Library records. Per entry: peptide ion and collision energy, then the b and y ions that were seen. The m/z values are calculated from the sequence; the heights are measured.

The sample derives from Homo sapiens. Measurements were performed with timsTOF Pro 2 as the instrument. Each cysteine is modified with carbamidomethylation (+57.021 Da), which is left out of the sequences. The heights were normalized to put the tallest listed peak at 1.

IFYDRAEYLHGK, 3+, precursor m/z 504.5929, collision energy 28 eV
261.160 <0.32> (b(2)+);
341.193 <0.34> (y(3)+);
454.277 <0.32> (y(4)+);
487.264 <0.50> (y(8)++);
617.341 <0.55> (y(5)+);
626.309 <1.00> (y(10)++);
699.844 <0.90> (y(11)++);
746.383 <0.30> (y(6)+);
817.420 <0.41> (y(7)+);
895.431 <0.42> (b(7)+);
1058.494 <0.30> (b(8)+);
1171.578 <0.28> (b(9)+)

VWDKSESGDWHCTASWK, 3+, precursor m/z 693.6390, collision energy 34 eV
286.155 <0.97> (b(2)+);
333.192 <0.56> (y(2)+);
491.261 <0.49> (y(4)+);
538.243 <1.00> (y(8)++);
595.756 <0.71> (y(9)++);
664.289 <0.68> (b(11)++);
752.340 <0.38> (y(6)+);
839.868 <0.90> (y(14)++);
889.398 <0.21> (y(7)+);
897.381 <0.75> (y(15)++);
990.421 <0.60> (y(16)++);
1004.432 <0.74> (b(9)+);
1075.478 <0.33> (y(8)+);
1190.511 <0.38> (b(10)+)

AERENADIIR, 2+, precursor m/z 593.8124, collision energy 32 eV
357.188 <0.66> (b(3)+);
401.287 <0.63> (y(3)+);
600.274 <0.30> (b(5)+);
701.394 <0.69> (y(6)+);
786.338 <0.81> (b(7)+);
830.437 <0.40> (y(7)+);
899.422 <0.61> (b(8)+);
1012.506 <1.00> (b(9)+)

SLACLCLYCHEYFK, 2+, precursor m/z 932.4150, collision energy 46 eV
272.160 <1.00> (b(3)+);
432.191 <0.50> (b(4)+);
586.287 <0.22> (y(4)+);
705.306 <0.82> (b(6)+);
723.346 <0.81> (y(5)+);
818.390 <0.39> (b(7)+);
883.377 <0.92> (y(6)+);
1046.440 <0.44> (y(7)+);
1159.524 <0.20> (y(8)+);
1278.543 <0.35> (b(10)+);
1319.555 <0.37> (y(9)+);
1432.639 <0.11> (y(10)+);
1592.669 <0.46> (y(11)+)